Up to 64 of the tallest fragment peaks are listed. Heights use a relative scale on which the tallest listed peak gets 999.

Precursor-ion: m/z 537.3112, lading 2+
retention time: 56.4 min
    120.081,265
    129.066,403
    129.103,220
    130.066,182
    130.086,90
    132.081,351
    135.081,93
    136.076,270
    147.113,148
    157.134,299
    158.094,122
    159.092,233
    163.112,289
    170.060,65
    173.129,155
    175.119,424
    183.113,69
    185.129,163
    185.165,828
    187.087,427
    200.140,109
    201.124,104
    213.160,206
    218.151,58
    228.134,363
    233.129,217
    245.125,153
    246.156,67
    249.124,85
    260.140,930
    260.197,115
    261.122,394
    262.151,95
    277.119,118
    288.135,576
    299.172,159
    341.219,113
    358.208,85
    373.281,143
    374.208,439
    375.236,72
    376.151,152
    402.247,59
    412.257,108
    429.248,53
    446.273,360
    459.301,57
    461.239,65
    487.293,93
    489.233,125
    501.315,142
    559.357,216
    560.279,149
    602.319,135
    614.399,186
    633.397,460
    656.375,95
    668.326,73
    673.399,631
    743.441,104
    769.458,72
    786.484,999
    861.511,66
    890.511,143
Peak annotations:
786.48: y(7)
260.14: a(2)
673.40: y(6)
288.14: b(2)
175.12: y(1)
446.27: y(4)
159.09: immonium W
559.36: y(5)
299.17: int NIA
245.13: y(2)-NH3
158.09: y(1)-NH3
341.22: int LNI
412.26: int LNIA
656.38: y(6)-NH3
262.15: y(2)
358.21: y(3)-NH3
375.24: y(3)
769.46: y(7)-NH3
429.25: y(4)-NH3
Best candidate: TWLNIALSR
Estimated confidence: almost certain, 99%
Close rivals: none
Modifications: none | Elemental formula: C49H80N14O13 | Precursor mass error: +4.6 ppm | Share of listed intensity explained: 39% | Backbone bonds with an ion: 7 of 8 | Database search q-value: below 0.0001 | Protein: Tonsoku-like protein (TONSL, Q96HA7) | Protein's organism: Homo sapiens | Precursor neutral mass: 1072.608 Da

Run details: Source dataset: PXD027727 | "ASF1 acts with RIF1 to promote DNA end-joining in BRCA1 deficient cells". Origin (species): Homo sapiens. Protease: trypsin. How were the spectra acquired? On Q Exactive HF, using HCD.